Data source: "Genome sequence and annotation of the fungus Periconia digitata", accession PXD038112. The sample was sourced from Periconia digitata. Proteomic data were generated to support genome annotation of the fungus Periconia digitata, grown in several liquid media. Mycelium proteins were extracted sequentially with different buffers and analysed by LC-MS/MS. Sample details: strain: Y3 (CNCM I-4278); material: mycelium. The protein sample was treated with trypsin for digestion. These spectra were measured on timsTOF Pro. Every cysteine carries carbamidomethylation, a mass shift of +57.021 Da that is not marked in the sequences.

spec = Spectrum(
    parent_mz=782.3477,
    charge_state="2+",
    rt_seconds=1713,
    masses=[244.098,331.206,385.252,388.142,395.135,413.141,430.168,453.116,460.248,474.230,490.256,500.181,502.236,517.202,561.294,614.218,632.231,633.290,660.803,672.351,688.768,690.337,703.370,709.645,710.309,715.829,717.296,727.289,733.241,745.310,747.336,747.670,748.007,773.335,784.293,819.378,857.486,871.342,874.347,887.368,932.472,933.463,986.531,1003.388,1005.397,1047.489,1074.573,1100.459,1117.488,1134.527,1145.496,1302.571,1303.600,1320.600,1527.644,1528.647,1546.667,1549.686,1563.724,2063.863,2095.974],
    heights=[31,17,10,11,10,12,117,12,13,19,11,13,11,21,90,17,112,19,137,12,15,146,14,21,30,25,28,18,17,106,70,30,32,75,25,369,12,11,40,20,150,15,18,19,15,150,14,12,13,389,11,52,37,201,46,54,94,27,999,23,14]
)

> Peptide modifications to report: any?
Nope.

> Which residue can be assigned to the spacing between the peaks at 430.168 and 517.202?
The residue mass of serine (S) is 87.032, which matches the gap of 87.034.

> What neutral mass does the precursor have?
The calculation (m/z − 1.00728) × 2 returns 1562.681 Da.

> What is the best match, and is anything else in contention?
DQWSDIEETEGVR
Confidence: secure
Other candidates: n/a

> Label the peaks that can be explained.
331.206: y_3; 460.248: y_4; 561.294: y_5; 690.337: y_6; 819.378: y_7; 932.472: y_8; 1047.489: y_9; 1134.527: y_10; 1320.600: y_11; 660.803: y_11²⁺; 430.168: b_3; 517.202: b_4; 632.231: b_5; 745.310: b_6; 874.347: b_7; 1003.388: b_8; 1117.488: y_10-NH3; 1302.571: y_11-H2O; 715.829: y_12-H2O²⁺; 413.141: b_3-NH3; 500.181: b_4-NH3; 614.218: b_5-H2O; 773.335: p-H2O²⁺